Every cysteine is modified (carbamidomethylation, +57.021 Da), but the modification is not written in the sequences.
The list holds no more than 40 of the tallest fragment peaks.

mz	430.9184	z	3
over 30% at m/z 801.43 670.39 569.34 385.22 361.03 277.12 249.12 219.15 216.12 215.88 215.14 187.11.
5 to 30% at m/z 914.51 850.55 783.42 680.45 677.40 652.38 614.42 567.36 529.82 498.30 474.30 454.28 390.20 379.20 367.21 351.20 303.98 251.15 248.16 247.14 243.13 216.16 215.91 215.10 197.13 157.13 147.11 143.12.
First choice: DVEPGILLHGLK (99%)
Molecular formula: C59H99N15O17; Calculated monoisotopic mass: 1289.7343 Da; Precursor error: -0.7 ppm; Explained intensity: 24%; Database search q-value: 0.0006; Organism: Bos taurus; Order taken from the database: D1-V2, G5-I6, H9-L11
Ion assignments: 147.11 -> y1, 454.28 -> y4, 567.36 -> y5, 680.45 -> y6, 850.55 -> y8, 474.30 -> y9++, 215.10 -> b2, 529.82 -> y10-H2O++, 187.11 -> a2

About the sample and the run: Source organism: Bos taurus. Conditions of this sample: material: testes parenchyma. Enzyme used for proteolysis: trypsin. Fragmentation was carried out by HCD, with Q Exactive as the instrument.